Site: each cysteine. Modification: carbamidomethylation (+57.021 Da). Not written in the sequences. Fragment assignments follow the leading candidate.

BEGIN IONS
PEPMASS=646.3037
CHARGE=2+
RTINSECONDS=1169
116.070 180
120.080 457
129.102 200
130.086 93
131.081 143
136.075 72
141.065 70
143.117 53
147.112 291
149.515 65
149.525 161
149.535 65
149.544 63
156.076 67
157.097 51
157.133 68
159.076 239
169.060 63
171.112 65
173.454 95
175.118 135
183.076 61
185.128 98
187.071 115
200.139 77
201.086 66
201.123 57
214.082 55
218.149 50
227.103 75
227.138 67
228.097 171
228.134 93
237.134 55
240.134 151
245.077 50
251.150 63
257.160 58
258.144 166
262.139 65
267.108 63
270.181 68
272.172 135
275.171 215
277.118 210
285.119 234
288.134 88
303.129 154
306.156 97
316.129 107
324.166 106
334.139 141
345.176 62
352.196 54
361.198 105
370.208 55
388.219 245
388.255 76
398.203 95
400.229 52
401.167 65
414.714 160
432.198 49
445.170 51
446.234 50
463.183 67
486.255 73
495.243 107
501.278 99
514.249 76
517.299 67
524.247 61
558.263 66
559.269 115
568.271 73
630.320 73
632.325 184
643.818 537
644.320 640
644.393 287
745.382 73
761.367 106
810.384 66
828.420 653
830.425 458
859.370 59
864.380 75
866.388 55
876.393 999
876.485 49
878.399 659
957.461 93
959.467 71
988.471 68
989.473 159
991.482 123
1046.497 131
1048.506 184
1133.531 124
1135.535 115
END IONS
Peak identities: 147.11 y1; 275.17 y2; 388.26 y3; 517.30 y4; 632.33 y5; 761.37 y6; 876.39 y7; 989.47 y8; 495.24 y8^2+; 1046.50 y9; 1133.53 y10; 159.08 b2; 303.13 b4; 129.10 y1-18; 130.09 y1-17; 257.16 y2-18; 258.14 y2-17; 859.37 y7-17; 558.26 y10-18^2+; 141.07 b2-18; 228.10 b3-18; 285.12 b4-18; 398.20 b5-18; 131.08 a2; 345.18 int SSGL
Likeliest peptide: ASSGLN[+0.9840]EDEIQK, probability 0.98
Mods: deamidation on N6
Chemical formula: C52H86N14O24
Calculated monoisotopic mass: 1290.5939 Da
Error: -0.8 ppm
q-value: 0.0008
Protein match: Chaperone protein DnaK (dnaK, P0A6Z0)
Organism: Escherichia coli

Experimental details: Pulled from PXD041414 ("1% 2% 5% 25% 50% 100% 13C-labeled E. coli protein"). The specimen is from Escherichia coli. Recorded for this sample: material: cells; medium: M9 minimal medium with glucose; extract: TCA-acetone protein extract, FASP tryptic digest; treatment: 13C-glucose labelling; dose: 5% 13C atom abundance. Proteins were digested with trypsin. The instrument was Orbitrap Fusion, and the fragmentation method was HCD.